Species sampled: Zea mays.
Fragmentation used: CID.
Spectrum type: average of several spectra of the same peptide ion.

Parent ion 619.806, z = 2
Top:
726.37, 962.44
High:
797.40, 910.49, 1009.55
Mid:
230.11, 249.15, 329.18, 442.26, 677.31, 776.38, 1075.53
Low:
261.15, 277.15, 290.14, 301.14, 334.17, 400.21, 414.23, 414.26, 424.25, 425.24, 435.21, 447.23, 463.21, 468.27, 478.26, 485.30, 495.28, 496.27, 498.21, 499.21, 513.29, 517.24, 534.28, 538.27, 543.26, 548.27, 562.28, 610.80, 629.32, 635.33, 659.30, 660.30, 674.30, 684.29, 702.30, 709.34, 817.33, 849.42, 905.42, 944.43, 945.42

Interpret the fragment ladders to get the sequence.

Neutral mass 1237.597 Da (precursor m/z 619.806, 2+).

Starting from water plus a proton (19.018), the y series reads from the C-terminus:
y2 261.15: +242.13 = a gap that could be E + L/I, or K + N
y3 447.23: +186.08 = W
y4 548.27: +101.04 = T
y5 677.31: +129.04 = E
y6 776.38: +99.07 = V
y7 905.42: +129.04 = E
y8 962.44: +57.02 = G
y9 1075.53: +113.09 = L/I
From the last y ion to the intact peptide (MH+): 163.07 = Y

Starting from a proton (1.007), the b series reads from the N-terminus:
b2 277.15: +276.14 = a gap that could be L/I + Y
b3 334.17: +57.02 = G
b4 463.21: +129.04 = E
b5 562.28: +99.07 = V

What the steps support is YLGEVETW[gap 242.13]; they leave the rest open. Any L could be I.

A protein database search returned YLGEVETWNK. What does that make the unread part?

242.13: NK, 242.138 by calculation
The peptide's calculated mass is 1237.598 Da.

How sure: 0.99
Annotation: a2 (249.15) | y2 (261.15) | b2 (277.15) | b3 (334.17) | a4 (435.21) | y3 (447.23) | b4 (463.21) | a5 (534.28) | y9 2+ (538.27) | y4 (548.27) | b5 (562.28) | precursor-H2O 2+ (610.80) | y5-H2O (659.30) | y5-H2O 13C (660.30) | y5 (677.31) | y6 (776.38) | y7 (905.42) | y8-H2O (944.43) | y8-NH3 (945.42) | y8 (962.44) | y9 (1075.53)